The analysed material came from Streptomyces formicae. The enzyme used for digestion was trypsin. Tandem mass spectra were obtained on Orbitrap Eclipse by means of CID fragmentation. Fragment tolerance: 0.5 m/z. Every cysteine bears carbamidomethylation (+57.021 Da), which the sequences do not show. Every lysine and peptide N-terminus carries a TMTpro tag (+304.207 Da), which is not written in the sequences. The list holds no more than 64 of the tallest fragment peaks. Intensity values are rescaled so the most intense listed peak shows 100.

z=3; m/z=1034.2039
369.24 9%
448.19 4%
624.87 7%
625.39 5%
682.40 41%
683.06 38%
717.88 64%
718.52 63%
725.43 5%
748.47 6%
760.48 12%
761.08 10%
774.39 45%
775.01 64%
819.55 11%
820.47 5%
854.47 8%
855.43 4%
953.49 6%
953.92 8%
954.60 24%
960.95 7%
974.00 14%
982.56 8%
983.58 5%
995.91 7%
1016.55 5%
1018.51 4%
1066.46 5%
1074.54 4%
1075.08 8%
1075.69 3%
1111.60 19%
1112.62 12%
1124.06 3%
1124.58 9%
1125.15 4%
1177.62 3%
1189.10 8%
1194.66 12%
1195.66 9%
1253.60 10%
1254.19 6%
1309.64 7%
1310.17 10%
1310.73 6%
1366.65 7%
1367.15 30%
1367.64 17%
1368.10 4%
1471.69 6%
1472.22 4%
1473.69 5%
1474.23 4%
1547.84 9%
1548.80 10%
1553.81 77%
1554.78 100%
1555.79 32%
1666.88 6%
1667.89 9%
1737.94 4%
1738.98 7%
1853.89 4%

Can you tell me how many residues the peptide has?
The peptide has 25 residues.

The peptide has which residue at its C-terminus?
Arginine (R)

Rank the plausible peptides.
#1 GTTLAAYEHDALPFDQLVEELNPPR: 99%

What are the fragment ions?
[(369.24, "y3"), (725.43, "y6"), (854.47, "y7"), (953.49, "y8"), (1066.46, "y9"), (1194.66, "y10"), (1553.81, "y13"), (1666.88, "y14"), (1737.94, "y15"), (748.47, "b5"), (819.55, "b6"), (982.56, "b7"), (1111.60, "b8"), (624.87, "b9 2+"), (682.40, "b10 2+"), (717.88, "b11 2+"), (1547.84, "b12"), (774.39, "b12 2+"), (953.92, "b15 2+"), (1074.54, "b17 2+"), (1124.58, "b18 2+"), (1189.10, "b19 2+"), (1253.60, "b20 2+"), (1310.17, "b21 2+"), (1367.15, "b22 2+"), (820.47, "b6 isotope"), (855.43, "y7 isotope"), (983.58, "b7 isotope"), (1112.62, "b8 isotope"), (1195.66, "y10 isotope"), (1548.80, "b12 isotope")]

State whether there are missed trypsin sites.
No missed cleavages.

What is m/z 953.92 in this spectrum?
Ion: b15 2+. m/z: 953.92. Corresponds to the first 15 residues (GTTLAAYEHDALPFD), charge 2+.

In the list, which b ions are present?
b5, b6, b7, b8, b9, b10, b11, b12, b15, b17, b18, b19, b20, b21 and b22.

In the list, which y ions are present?
y3, y6, y7, y8, y9, y10, y13, y14 and y15.